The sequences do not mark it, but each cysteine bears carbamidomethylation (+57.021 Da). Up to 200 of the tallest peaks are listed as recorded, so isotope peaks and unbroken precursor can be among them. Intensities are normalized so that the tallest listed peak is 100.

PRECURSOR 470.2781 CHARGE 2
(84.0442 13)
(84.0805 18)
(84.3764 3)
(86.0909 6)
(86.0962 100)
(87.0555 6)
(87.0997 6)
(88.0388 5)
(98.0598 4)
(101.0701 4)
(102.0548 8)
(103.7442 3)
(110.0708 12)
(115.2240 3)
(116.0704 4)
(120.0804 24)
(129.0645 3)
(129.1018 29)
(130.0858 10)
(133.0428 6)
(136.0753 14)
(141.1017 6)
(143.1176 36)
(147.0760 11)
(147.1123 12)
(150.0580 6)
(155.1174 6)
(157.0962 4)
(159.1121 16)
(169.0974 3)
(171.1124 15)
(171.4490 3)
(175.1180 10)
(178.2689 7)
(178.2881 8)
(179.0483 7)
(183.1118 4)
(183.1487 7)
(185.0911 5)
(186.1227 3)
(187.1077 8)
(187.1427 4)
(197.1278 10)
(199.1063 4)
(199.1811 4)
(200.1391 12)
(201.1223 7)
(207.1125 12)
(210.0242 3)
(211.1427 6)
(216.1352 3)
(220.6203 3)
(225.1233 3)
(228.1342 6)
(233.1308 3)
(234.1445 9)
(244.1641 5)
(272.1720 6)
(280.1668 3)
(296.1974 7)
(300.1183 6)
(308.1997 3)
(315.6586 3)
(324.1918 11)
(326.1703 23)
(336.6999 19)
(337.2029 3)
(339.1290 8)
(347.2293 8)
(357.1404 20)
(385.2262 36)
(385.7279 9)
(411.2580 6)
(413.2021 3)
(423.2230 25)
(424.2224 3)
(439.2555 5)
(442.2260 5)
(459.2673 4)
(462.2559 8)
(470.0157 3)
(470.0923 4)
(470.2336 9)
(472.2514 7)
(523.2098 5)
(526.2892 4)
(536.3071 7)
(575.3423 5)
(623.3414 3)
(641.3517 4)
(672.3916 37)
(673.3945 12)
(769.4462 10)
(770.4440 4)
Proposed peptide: VAPPLDLSK
Confidence in the match: almost certain
PTMs: none
Chemical formula: C43H74N10O13
Calculated monoisotopic mass: 938.5437 Da
Mass error: -2.2 ppm
Share of listed intensity explained: 52%
Bond coverage: 7 of 8
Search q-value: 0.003
Protein: Filamin-C (FLNC, Q14315)
Residues: 960-968
Protein's organism: Homo sapiens
Precursor neutral mass: 938.542 Da
Termini: one end was not made by the enzyme
Identified fragments:
86.0962: Imm-L/I
672.3916: y6
385.2262: y7^2
143.1176: a2
129.1018: y1-H2O
423.2230: internal PPLD
326.1703: internal PLD
336.6999: y6^2
84.0805: Imm-K-NH3
171.1124: b2
673.3945: y6 M+1
147.1123: y1
769.4462: y7
130.0858: y1-NH3
234.1445: y2
385.7279: y7^2 M+1
347.2293: y3
462.2559: y4
536.3071: internal PPLDL
87.0997: Imm-L/I M+1
439.2555: internal PLDL
88.0388: Imm-D
575.3423: y5
770.4440: y7 M+1
526.2892: internal PLDLS
424.2224: internal PPLD M+1
216.1352: y2-H2O
623.3414: internal PPLDLS
337.2029: y6^2 M+1

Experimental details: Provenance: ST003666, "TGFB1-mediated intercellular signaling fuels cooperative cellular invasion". In terms of species, the sample is from Homo sapiens. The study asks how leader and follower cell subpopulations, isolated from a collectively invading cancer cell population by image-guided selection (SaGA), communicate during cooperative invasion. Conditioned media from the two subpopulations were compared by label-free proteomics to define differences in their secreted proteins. Conditioned media from leader and follower cultures; label-free LC-MS/MS proteomics on Orbitrap Fusion Lumos, searched against human UniProtKB/Swiss-Prot. Experimental condition: material: conditioned medium; strain: follower subpopulation. Digested with trypsin. Fragmentation: HCD; instrument: Thermo Orbitrap Fusion Lumos Tribrid.